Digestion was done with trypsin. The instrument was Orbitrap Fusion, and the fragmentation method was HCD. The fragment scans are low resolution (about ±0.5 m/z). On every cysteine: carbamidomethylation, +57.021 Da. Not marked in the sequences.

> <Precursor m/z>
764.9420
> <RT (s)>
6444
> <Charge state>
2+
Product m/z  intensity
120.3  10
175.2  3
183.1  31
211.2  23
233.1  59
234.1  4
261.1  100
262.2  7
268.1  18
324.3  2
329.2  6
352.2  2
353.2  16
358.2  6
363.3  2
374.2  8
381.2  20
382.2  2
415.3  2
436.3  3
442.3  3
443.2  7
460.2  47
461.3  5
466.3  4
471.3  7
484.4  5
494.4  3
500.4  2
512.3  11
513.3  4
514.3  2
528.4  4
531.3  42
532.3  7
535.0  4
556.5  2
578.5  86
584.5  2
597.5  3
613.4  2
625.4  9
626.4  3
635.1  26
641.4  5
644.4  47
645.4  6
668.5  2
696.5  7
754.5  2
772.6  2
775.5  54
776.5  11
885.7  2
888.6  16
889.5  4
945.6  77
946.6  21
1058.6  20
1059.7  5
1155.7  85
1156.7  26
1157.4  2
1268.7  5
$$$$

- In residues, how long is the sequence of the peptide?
  Residue count: 14.

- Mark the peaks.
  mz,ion
175.2,y1
233.1,a2
261.1,b2
363.3,y3
374.2,b3
442.3,y4-H2O
460.2,y4
461.3,y4 iso1
471.3,b4
531.3,y5
532.3,y5 iso1
578.5,y11²⁺
584.5,b5
613.4,a6
635.1,y12²⁺
641.4,b6
644.4,y6
645.4,y6 iso1
754.5,b7
775.5,y7
776.5,y7 iso1
888.6,y8
889.5,y8 iso1
945.6,y9
946.6,y9 iso1
1058.6,y10
1059.7,y10 iso1
1155.7,y11
1156.7,y11 iso1
1268.7,y12

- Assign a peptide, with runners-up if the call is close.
  1. FLLPLGLMLAPGMR - 0.99

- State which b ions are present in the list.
  b2, b3, b4, b5, b6 and b7.

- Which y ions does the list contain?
  y1, y3, y4, y5, y6, y7, y8, y9, y10, y11 and y12.

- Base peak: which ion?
  The signal at m/z 261.1 corresponds to b2, namely the first 2 residues (FL), charge 1+.